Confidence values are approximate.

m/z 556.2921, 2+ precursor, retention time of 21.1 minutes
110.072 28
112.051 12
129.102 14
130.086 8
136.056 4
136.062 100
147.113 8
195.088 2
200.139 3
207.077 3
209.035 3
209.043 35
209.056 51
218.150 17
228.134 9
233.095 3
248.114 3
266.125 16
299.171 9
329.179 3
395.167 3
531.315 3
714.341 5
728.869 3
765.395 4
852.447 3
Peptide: AGHESVLAEAK, 99%
Monoisotopic mass: 1110.5669 Da
Explained intensity: 31%
Bond coverage: 6 of 10
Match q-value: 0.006
Measured neutral mass: 1110.570 Da
Stretches of unproven order: A1-H3, S5-V6, L7-A8
Peak assignments:
- imm H, 110.072
- y1-18, 129.102
- y1-17, 130.086
- y1, 147.113
- y2-18, 200.139
- y2, 218.150
- b3-18, 248.114
- b3, 266.125
- y3-18, 329.179
- b4, 395.167
- y5, 531.315
- b8, 765.395

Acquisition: In terms of species, the sample is from Macrostomum lignano. Experimental condition: strain: DV1; material: tail tissue; extract: deglycosylated. The protease used was trypsin. Spectra were recorded on Q Exactive using HCD fragmentation.